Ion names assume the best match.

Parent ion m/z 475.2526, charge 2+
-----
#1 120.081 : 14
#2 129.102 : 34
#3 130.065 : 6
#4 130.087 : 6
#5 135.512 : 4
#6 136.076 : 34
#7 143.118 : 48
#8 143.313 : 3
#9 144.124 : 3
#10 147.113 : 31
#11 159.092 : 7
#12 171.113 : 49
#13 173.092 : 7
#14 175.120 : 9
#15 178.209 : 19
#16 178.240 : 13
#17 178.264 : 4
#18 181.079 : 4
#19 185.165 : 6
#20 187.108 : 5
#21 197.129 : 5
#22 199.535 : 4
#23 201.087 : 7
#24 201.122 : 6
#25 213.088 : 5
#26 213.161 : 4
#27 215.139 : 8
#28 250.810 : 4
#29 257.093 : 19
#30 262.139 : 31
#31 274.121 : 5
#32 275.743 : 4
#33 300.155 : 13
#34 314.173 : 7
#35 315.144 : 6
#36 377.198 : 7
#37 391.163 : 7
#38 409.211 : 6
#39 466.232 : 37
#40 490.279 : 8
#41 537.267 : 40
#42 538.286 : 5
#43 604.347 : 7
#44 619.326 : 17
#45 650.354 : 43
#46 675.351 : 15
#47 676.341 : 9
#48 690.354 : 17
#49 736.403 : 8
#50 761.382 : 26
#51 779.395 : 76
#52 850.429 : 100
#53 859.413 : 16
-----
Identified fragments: y(8) at 850.429; y(7) at 779.395; b(2) at 171.113; a(2) at 143.118; y(6) at 650.354; y(5) at 537.267; y(4) at 466.232; y(1)-H2O at 129.102; y(1) at 147.113; y(2) at 262.139; y(7)-H2O at 761.382; immonium F at 120.081; b(3) at 300.155; int. AEL at 314.173; int. AGFD at 391.163; int. AE-CO at 173.092; int. AE at 201.087; y(3) at 409.211; y(1)-NH3 at 130.087
Top candidate: VAELAGFDK, 0.99
Modified residues: none; Elemental formula: C43H68N10O14; Share of listed intensity explained: 66%; Order taken from the database: none

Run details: Organisms in this study: Spodoptera frugiperda and Trichoplusia ni. Conditions of this sample: strain: High Five; material: cells; extract: tryptic peptides, high pH reversed-phase prefractionated; method: MaxQuant Andromeda peak list, HCD FTMS. The proteins had been digested by trypsin. Peaks come from MaxQuant's processed lists, in which most multiply charged fragments are given as 1+.